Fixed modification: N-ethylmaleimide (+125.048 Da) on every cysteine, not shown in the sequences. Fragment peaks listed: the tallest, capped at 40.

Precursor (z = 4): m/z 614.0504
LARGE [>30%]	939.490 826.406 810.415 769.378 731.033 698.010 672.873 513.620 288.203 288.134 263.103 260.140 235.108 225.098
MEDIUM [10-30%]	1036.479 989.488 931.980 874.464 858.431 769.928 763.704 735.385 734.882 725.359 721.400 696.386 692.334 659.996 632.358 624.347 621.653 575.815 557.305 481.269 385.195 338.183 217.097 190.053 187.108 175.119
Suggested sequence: FDVNDDKCQLNQHRPVPFR, 0.99
Formula: C107H161N33O32S; Mass error: +0.8 ppm; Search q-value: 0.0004; Protein match: Transcription-associated protein 1 (Nipped-A, Q8I8U7); Location: 3641-3659; Species: Drosophila melanogaster; Precursor neutral mass: 2452.172 Da
Assignments: [(175.12, "y(1)"), (235.11, "a(2)"), (263.10, "b(2)"), (575.82, "y(9)^2"), (621.65, "y(14)^3"), (632.36, "y(10)^2"), (660.00, "y(15)^3"), (696.39, "y(11)^2"), (698.01, "y(16)^3"), (731.03, "y(17)^3"), (769.38, "y(18)^3"), (810.42, "y(12)^2"), (874.46, "y(13)^2"), (931.98, "y(14)^2"), (989.49, "y(15)^2")]

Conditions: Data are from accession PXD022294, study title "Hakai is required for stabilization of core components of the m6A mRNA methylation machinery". The biological material was derived from Drosophila melanogaster. Sample details: strain: S2R+; material: cells; genotype: control knockdown (lacZ dsRNA). The protein sample was treated with trypsin for digestion. Instrument and fragmentation method: Q Exactive Plus, HCD.